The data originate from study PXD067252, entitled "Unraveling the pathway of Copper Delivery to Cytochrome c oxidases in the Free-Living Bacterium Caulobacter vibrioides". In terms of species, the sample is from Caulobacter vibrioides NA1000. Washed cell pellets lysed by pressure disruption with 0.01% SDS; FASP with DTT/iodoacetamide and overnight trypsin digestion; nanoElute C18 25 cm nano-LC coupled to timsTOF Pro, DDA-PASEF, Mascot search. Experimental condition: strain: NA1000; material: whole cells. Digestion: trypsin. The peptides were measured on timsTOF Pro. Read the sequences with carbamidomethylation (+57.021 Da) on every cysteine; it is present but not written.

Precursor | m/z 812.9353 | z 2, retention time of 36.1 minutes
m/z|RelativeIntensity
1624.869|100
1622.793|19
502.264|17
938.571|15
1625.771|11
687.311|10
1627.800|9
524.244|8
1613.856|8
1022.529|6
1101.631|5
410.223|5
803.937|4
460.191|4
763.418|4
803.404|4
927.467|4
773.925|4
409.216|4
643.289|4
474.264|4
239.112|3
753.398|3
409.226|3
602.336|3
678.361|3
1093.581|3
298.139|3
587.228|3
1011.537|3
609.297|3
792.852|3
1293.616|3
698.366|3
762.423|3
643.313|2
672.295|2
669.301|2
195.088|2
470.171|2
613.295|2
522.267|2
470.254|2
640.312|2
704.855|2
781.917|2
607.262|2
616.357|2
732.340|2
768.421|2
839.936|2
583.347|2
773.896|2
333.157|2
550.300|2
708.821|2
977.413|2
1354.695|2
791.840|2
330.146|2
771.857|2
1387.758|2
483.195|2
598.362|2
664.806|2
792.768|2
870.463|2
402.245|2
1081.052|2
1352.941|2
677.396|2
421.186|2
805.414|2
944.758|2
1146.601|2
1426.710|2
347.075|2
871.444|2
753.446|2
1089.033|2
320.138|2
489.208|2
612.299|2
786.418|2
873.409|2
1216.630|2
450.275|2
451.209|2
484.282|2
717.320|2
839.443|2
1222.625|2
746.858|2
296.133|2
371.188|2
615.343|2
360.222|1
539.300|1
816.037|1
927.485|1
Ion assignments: 502.264 -> y5; 615.343 -> y6; 938.571 -> y9; 1101.631 -> y10; 762.423 -> y14++; 239.112 -> b2; 296.133 -> b3; 409.216 -> b4; 524.244 -> b5; 687.311 -> b6; 371.188 -> y4-NH3; 753.398 -> y14-H2O++; 669.301 -> b6-H2O; 803.937 -> p-H2O++; 1624.869 -> p
Possible identities:
  THGLDYPLIINSGPK	0.99
Modified residues: none
Precursor error: -3.7 ppm
Explained intensity: 44%
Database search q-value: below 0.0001
Protein match: HAD family hydrolase (CCNA_02548, A0A0H3CA24)
Protein positions: 125-139
Species: Caulobacter vibrioides
Order taken from the database: P7-I9, N11-K15
Apparently also in the isolation window: VAVEAILGTTEHNIR/2 at m/z 811.95, with 402.245 -> y3; 539.300 -> y4; 583.347 -> b6; 753.446 -> b8; 927.467 -> y8